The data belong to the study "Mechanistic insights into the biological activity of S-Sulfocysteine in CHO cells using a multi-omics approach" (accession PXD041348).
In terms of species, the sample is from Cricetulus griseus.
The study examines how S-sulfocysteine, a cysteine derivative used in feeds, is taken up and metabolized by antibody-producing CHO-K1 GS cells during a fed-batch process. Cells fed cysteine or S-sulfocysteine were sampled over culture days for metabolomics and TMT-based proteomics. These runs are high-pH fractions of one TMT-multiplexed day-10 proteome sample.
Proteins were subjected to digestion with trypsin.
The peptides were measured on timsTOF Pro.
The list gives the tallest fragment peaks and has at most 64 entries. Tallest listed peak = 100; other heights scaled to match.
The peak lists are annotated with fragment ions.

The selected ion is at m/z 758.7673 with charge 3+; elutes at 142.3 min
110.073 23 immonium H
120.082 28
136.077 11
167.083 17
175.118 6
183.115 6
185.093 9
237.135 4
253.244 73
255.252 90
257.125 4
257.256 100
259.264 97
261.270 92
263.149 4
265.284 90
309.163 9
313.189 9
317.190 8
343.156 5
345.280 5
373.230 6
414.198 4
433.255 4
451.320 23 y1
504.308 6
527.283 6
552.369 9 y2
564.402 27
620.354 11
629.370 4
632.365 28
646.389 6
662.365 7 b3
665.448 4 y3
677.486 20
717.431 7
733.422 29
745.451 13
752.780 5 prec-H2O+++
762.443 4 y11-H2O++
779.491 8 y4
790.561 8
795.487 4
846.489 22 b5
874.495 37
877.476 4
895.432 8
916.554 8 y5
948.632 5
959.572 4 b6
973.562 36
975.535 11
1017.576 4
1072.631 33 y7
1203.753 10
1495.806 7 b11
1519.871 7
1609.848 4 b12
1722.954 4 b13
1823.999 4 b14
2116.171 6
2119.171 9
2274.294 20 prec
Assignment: (tmtpro)-ELDAIIQDGVHNITK(tmtpro)
Assignment confidence: 90%
Molecular formula: C88[13C]14H170N22[15N]4O31 | Theoretical neutral mass: 2273.2876 Da | Precursor mass error: -3.3 ppm | Bond coverage: 9 of 14 | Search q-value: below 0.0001 | Order not shown by the fragments: E1-D3, A4-I5, Q7-D8, G9-V10
Likely co-fragmented peptide: (tmtpro)-QAQIEVVPSASALIIK(tmtpro)/3 at m/z 759.14, with 504.308 [b2], 564.402 [y2], 632.365 [b3], 677.486 [y3], 745.451 [b4], 874.495 [b5], 973.562 [b6]